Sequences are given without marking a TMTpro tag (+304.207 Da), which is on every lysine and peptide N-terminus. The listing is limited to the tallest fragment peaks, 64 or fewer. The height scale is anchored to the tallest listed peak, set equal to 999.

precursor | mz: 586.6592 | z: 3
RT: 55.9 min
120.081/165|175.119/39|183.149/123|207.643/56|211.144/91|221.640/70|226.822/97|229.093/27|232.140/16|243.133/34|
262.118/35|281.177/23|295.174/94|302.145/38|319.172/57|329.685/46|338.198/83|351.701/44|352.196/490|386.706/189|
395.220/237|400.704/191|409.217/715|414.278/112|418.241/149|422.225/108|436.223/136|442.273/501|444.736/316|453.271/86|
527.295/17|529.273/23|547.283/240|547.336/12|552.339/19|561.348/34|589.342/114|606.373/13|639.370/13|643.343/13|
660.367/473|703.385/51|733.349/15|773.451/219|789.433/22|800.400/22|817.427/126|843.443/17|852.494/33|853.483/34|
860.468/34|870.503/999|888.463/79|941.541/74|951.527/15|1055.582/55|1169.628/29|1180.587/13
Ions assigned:
- 175.119: y1 +R
- 232.140: y2 +G
- 319.172: y3 +S
- 418.241: y4 +V
- 547.283: y5 +E
- 660.367: y6 +I
- 773.451: y7 +I
- 870.503: y8 +P
- 941.541: y9 +A
- 1055.582: y10 +N
- 1169.628: y11 +N
- 442.273: b1 +H
- 221.640: b1++
- 589.342: b2 +F
- 295.174: b2++
- 703.385: b3 +N
- 352.196: b3++
- 817.427: b4 +N
- 409.217: b4++
- 888.463: b5 +A
- 444.736: b5++
- 302.145: y3-NH3
- 529.273: y5-H2O
- 643.343: y6-NH3
- 852.494: y8-H2O
- 853.483: y8-NH3
- 800.400: b4-NH3
- 400.704: b4-NH3++
- 436.223: b5-NH3++
- 414.278: a1
- 561.348: a2
- 789.433: a4
- 860.468: a5
- 183.149: internal PI-CO
- 211.144: internal PI
- 229.093: internal NN
- 243.133: internal IE
- 262.118: internal FN
- 453.271: internal PIIE
- 552.339: internal PIIEV
- 639.370: internal PIIEVS
- 120.081: imm(F)
Candidate: HFNNAPIIEVSGR
Conf.: 99%
PTMs: only the fixed ones
Elemental formula: C72[13C]7H125N21[15N]2O22
Explained intensity: 86%
Backbone bonds with an ion: 12 of 12
Measured neutral mass: 1756.956 Da
Residues whose order the peaks leave open: none

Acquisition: Cleaved with trypsin. Instrument used: Orbitrap Fusion Lumos.